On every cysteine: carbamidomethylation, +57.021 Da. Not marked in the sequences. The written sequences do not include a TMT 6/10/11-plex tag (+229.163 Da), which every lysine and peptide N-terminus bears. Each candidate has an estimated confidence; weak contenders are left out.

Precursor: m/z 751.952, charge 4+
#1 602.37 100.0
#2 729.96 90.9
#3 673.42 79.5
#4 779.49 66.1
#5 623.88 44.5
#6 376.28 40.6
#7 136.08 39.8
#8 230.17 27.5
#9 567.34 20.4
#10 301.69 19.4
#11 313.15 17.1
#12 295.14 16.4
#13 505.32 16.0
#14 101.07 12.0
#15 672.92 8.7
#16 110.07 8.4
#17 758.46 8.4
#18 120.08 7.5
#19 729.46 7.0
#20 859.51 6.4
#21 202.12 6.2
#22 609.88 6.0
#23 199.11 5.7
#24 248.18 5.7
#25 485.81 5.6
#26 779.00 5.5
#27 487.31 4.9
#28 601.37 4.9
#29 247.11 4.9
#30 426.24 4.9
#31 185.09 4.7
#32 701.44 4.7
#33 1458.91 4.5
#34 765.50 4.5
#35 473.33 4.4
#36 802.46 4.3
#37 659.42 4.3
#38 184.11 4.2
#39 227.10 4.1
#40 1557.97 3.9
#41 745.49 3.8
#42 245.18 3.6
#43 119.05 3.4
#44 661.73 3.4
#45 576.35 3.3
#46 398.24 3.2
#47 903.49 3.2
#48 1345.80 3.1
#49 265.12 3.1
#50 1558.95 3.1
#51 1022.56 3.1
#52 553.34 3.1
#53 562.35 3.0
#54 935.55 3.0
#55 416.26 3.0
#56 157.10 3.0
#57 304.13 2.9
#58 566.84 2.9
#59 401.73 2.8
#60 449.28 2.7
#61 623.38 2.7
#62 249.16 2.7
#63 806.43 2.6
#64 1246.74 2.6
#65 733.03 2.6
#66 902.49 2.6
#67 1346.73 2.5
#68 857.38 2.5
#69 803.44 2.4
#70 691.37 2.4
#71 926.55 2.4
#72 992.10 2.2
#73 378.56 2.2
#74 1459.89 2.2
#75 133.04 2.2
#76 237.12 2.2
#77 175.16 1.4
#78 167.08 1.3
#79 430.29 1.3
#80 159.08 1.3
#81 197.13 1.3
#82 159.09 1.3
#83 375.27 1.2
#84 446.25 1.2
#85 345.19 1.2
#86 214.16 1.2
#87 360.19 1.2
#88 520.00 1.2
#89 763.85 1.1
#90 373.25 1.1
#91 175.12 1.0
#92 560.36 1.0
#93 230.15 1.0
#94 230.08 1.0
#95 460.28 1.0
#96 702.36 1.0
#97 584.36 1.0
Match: ASKPQYLVLVPSQLYTGVPEK
Confidence: firm
Molecular formula: C132[13C]12H233N28[15N]3O37; Matched intensity: 79%; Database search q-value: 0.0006; Protein: Pregnancy zone protein-like (PZP, A0ABI7YCX2); Position in protein: 25-45; Organism: Felis catus; Measured neutral mass: 3003.779 Da; Residues the ladder does not order: A1-K3, P4-Q5, P11-Q13
Peak annotations: 101.07: imm(Q); 136.08: imm(Y); 157.10: GV internal; 159.08: TG internal; 167.08: PS-H2O internal; 185.09: PS internal; 197.13: VP internal; 199.11: PE-CO internal; 227.10: PE internal; 230.17: intact tag; 237.12: YT-CO internal; 247.11: YT-H2O internal; 265.12: YT internal; 295.14: PSQ-H2O internal; 301.69: y3^2; 313.15: PSQ internal; 373.25: b3^2; 376.28: y1; 426.24: PSQL internal; 485.81: b5^2; 487.31: y2-H2O; 505.32: y2; 567.34: b6^2; 584.36: y3-H2O; 602.37: y3; 623.88: b7^2; 673.42: b8^2; 701.44: y4; 729.96: b9^2; 745.49: b3; 758.46: y5; 779.49: b10^2; 859.51: y6; 926.55: b13-H2O^2; 935.55: b13^2; 992.10: b14^2; 1022.56: y7; 1246.74: b7; 1458.91: b9; 1557.97: b10

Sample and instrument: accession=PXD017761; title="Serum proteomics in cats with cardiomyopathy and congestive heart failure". Source organism: Felis catus. Conditions of this sample: material: serum. Digestion protease: trypsin. Which instrument? Q Exactive.